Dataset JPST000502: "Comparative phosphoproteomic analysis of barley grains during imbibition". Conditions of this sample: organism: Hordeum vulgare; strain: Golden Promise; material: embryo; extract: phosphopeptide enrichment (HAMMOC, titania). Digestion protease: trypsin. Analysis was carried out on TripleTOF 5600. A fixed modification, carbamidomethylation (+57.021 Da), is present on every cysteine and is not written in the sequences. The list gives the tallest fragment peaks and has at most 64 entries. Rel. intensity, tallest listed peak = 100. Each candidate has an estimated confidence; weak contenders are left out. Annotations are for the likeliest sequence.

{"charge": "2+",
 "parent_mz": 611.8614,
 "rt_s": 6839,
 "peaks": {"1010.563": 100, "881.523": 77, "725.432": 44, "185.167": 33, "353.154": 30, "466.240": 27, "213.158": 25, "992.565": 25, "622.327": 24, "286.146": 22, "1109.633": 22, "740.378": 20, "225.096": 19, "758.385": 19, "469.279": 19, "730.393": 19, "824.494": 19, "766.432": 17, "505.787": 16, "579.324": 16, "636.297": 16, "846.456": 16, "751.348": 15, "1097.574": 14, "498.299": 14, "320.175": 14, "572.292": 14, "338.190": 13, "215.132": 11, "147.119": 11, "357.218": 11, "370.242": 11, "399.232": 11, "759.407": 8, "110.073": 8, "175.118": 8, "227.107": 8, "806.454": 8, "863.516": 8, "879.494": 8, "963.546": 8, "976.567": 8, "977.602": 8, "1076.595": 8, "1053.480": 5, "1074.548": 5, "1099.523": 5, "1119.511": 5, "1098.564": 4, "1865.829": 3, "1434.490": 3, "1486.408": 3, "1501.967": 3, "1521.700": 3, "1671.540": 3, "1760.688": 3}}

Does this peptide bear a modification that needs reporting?
No, there is none to report.

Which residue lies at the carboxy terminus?
Lysine (K).

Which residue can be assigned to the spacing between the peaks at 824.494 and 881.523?
The distance between the peaks is 57.029, which fits the residue mass of glycine (G), 57.021.

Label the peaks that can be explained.
y(6) (725.432) | y(7) (824.494) | y(8) (881.523) | y(9) (1010.563) | y(9)++ (505.787) | y(10) (1109.633) | b(2) (213.158) | b(5) (498.299) | b(10) (1076.595) | y(3)-H2O (370.242) | y(8)-H2O (863.516) | y(9)-H2O (992.565) | a(2) (185.167) | internal-SH (225.096) | internal-LSHQ (466.240) | immonium H (110.073)

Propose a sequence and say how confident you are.
1. IVEGVLSHQLK: confident

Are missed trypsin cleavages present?
Zero.

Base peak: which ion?
m/z 1010.563 = y(9); the last 9 residues (EGVLSHQLK), charge 1+.

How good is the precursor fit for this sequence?
By calculation the m/z is 611.8613, which means an error of +0.1 ppm.